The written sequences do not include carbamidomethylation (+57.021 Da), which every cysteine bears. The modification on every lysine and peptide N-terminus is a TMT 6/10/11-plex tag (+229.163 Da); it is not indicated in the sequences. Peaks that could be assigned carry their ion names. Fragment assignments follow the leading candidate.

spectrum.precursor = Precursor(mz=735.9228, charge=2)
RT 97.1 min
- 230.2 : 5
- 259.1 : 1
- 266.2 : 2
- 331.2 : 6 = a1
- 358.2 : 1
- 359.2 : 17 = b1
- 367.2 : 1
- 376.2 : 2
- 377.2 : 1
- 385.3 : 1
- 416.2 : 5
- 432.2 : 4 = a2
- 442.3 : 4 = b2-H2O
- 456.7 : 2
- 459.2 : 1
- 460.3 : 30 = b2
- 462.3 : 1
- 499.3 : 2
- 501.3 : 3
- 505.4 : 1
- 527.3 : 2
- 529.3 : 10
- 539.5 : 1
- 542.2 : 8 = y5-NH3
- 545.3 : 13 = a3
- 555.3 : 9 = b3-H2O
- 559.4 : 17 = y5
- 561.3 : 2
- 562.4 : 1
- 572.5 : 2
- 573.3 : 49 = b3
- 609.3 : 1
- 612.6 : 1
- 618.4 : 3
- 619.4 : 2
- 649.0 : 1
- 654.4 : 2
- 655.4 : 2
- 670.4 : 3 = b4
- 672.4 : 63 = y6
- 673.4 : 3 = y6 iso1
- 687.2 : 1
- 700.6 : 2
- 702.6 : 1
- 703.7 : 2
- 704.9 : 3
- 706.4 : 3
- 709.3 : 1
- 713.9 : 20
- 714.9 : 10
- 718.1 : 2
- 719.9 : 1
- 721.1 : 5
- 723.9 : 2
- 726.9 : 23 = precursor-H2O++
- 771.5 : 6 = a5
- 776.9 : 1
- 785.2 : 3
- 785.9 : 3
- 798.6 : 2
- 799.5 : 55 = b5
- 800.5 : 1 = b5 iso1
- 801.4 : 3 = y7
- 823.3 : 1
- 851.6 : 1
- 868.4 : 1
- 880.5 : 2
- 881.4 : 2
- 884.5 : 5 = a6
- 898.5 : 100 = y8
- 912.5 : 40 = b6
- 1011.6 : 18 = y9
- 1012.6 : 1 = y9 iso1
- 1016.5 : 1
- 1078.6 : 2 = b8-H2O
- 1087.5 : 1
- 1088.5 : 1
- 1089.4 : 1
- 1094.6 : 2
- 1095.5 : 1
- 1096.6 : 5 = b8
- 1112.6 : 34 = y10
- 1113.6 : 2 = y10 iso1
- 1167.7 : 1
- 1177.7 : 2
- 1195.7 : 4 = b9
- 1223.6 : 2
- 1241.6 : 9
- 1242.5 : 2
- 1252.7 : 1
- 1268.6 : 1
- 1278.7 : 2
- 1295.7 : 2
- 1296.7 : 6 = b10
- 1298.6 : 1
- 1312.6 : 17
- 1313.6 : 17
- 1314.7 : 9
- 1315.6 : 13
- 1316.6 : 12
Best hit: ETLPELPSVTR (near certain)
Elemental formula: C62[13C]4H112N15[15N]O21
Monoisotopic mass: 1469.8292 Da
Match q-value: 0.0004
Protein match: Glutamyl-tRNA(Gln) amidotransferase subunit B, mitochondrial (GATB, O75879)
Protein positions: 371-381
Protein's organism: Homo sapiens

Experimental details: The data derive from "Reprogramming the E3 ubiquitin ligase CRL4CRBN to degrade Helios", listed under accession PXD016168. Sample source (organism): Homo sapiens. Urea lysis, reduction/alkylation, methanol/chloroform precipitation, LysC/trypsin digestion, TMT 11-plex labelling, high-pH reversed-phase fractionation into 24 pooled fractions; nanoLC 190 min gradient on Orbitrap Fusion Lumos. Sample conditions: run type: fraction series; strain: Jurkat; material: cells; health: T-cell acute lymphoblastic leukemia cell line; time: 4 hours; tmt channels: vehicle (DMSO) x3, ALV1 1 µM, ALV2 1 µM; fraction: 2. Proteolysis was carried out with trypsin. The measurements used Orbitrap Fusion Lumos as the mass spectrometer and CID for fragmentation. Fragment masses are of low resolution, good to about 0.5 m/z.